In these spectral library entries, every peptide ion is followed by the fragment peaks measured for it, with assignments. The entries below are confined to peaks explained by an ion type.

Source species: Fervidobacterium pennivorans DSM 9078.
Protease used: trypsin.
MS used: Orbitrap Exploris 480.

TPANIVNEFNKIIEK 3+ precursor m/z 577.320
#1 120.081[999] (immonium F)
#2 129.102[375] (y1-H2O)
#3 130.086[185] (y1-NH3)
#4 147.113[387] (y1)
#5 171.112[248] (a2)
#6 199.108[102] (b2)
#7 258.144[127] (y2-H2O)
#8 276.156[167] (y2)
#9 283.141[125] (PAN internal)
#10 299.172[95] (ANI internal)
#11 384.187[91] (b4)
#12 497.270[85] (b5)
#13 543.641[166] (y14+++)
#14 617.344[112] (y10++)
#15 730.910[106] (y12++)
#16 744.463[87] (y6)
#17 766.429[144] (y13++)
#18 891.528[116] (y7)
#19 1134.621[202] (y9)
#20 1233.687[128] (y10)
Confidence in the match: 99%

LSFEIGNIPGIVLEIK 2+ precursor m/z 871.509
#1 120.081[493] (immonium F)
#2 129.103[41] (y1-H2O)
#3 147.113[67] (y1)
#4 173.128[36] (a2)
#5 183.112[35] (b2-H2O)
#6 201.123[94] (b2)
#7 207.113[87] (SF-CO internal)
#8 215.139[60] (EI-CO internal)
#9 235.107[107] (SF internal)
#10 243.135[78] (EI internal)
#11 249.123[59] (FE-CO internal)
#12 260.196[139] (y2)
#13 268.164[90] (IPG internal)
#14 277.118[239] (FE internal)
#15 285.156[94] (IGN internal)
#16 330.181[220] (b3-H2O)
#17 348.192[55] (b3)
#18 364.150[193] (SFE internal)
#19 367.233[122] (PGIV internal)
#20 371.227[34] (y3-H2O)
#21 389.239[47] (y3)
#22 398.240[62] (IGNI internal)
#23 449.239[107] (a4)
#24 459.222[80] (b4-H2O)
#25 477.234[282] (b4)
#26 480.316[77] (PGIVL internal)
#27 502.323[173] (y4)
#28 601.393[110] (y5)
#29 609.360[224] (PGIVLE internal)
#30 629.329[38] (b6-H2O)
#31 744.361[67] (b7-NH3)
#32 761.385[39] (b7)
#33 771.492[39] (y7)
#34 868.550[999] (y8)
#35 874.467[60] (b8)
#36 1095.673[81] (y10)
#37 1152.698[528] (y11)
#38 1265.784[138] (y12)
Confidence in the match: 99%

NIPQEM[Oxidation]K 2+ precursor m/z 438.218
#1 129.102[999] (y1-H2O)
#2 130.086[222] (y1-NH3)
#3 147.113[280] (y1)
#4 200.139[333] (a2)
#5 228.134[30] (b2)
#6 292.656[28] (y5-CH4SO++)
#7 324.655[44] (y5++)
#8 405.180[25] (y3-H2O)
#9 502.197[18] (PQEM[Oxidation] internal)
#10 551.253[19] (y4)
#11 584.304[121] (y5-CH4SO)
#12 648.302[151] (y5)
Confidence in the match: 95%

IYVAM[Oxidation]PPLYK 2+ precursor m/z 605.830
#1 129.102[563] (y1-H2O)
#2 130.086[92] (y1-NH3)
#3 136.076[999] (immonium Y)
#4 143.118[98] (VA-CO internal)
#5 147.113[149] (y1)
#6 171.113[285] (VA internal)
#7 219.080[55] (AM[Oxidation] internal)
#8 235.144[99] (YV-CO internal)
#9 249.160[742] (a2)
#10 263.138[46] (YV internal)
#11 277.154[408] (b2)
#12 308.196[71] (PPL internal)
#13 318.148[42] (VAM[Oxidation] internal)
#14 376.224[50] (b3)
#15 520.315[77] (y4)
#16 617.365[803] (y5)
#17 764.399[123] (y6)
#18 771.441[119] (y7-CH4SO)
#19 835.438[228] (y7)
#20 870.509[206] (y8-CH4SO)
#21 934.506[243] (y8)
#22 1033.576[77] (y9-CH4SO)
#23 1097.574[67] (y9)
Confidence in the match: 99%

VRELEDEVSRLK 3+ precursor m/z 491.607
#1 120.081[632] (b2-NH3++)
#2 129.102[999] (y1-H2O)
#3 130.086[377] (y1-NH3)
#4 147.113[563] (y1)
#5 357.221[170] (a3)
#6 498.306[189] (b4)
#7 503.330[511] (y4)
#8 602.399[292] (y5)
#9 627.346[205] (b5)
#10 742.373[453] (b6)
#11 846.462[112] (y7)
Confidence in the match: 99%